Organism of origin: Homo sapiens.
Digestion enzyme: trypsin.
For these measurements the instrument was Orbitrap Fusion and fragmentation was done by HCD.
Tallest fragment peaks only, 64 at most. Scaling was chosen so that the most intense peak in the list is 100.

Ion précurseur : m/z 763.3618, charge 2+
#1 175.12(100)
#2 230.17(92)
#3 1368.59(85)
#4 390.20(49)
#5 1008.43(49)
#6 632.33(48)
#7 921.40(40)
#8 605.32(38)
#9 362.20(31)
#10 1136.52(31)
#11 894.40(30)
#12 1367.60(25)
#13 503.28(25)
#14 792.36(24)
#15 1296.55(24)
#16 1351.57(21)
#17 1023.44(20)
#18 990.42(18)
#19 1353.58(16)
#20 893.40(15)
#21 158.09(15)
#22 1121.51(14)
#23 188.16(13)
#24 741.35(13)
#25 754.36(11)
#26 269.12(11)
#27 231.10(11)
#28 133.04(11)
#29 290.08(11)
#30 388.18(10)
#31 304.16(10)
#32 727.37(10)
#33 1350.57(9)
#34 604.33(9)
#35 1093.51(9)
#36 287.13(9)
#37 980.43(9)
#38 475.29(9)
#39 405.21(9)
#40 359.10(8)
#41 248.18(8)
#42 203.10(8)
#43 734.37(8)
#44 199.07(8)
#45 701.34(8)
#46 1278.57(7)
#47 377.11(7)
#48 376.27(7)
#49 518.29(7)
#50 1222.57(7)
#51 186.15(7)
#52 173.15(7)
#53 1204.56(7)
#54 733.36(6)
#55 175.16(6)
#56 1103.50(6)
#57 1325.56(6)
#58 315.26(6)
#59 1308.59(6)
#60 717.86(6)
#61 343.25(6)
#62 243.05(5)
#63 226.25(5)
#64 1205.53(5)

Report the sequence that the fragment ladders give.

The precursor ion at m/z 763.3618 carries charge 2+, so its neutral mass is 1524.709 Da.

y series read C-terminus first; origin at water plus a proton (19.018):
y1 175.12: +156.10 = R
y2 304.16: +129.04 = E
y3 405.21: +101.05 = T
y4 518.29: +113.08 = L/I
y5 605.32: +87.03 = S
y6 734.37: +129.05 = E
y7 894.40: +160.03 = C(+57.02)
y8 1023.44: +129.04 = E
y9 1136.52: +113.08 = L/I
Subtracting the last y ion from MH+: 389.20 = C(+57.02) with the terminal +229.16

The b ions, taken from the N-terminus, build up from a proton (1.007):
b1 390.20: +389.19 = C(+57.02) with the terminal +229.16
b2 503.28: +113.08 = L/I
b3 632.33: +129.05 = E
b4 792.36: +160.03 = C(+57.02)
b5 921.40: +129.04 = E
b6 1008.43: +87.03 = S
b7 1121.51: +113.08 = L/I
b8 1222.57: +101.06 = T
Spacing between the final b ion and MH+ minus water: 285.14 = a gap that fits E + R, or V + W (order open)

The matched sequence, (+229.16)-C(+57.02)LEC(+57.02)ESLTER, has a theoretical mass of 1524.712 Da. These steps cannot tell L from I.

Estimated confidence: almost certain, 99%
Fragment annotation: 133.04 is imm(C(cam)), 158.09 is y1-NH3, 175.12 is y1, 203.10 is int(TE-CO), 230.17 is cleaved tag, 231.10 is int(TE), 287.13 is y2-NH3, 290.08 is int(EC(+57.02)), 304.16 is y2, 359.10 is int(C(+57.02)ES-H2O), 362.20 is a1, 377.11 is int(C(+57.02)ES), 388.18 is y3-NH3, 390.20 is b1, 405.21 is y3, 475.29 is a2, 503.28 is b2, 518.29 is y4, 604.33 is a3, 605.32 is y5, 632.33 is b3, 734.37 is y6, 754.36 is parent-H2O^2, 792.36 is b4, 893.40 is a5, 894.40 is y7, 921.40 is b5, 980.43 is a6, 990.42 is b6-H2O, 1008.43 is b6, 1023.44 is y8, 1093.51 is a7, 1103.50 is b7-H2O, 1121.51 is b7, 1136.52 is y9, 1204.56 is b8-H2O, 1222.57 is b8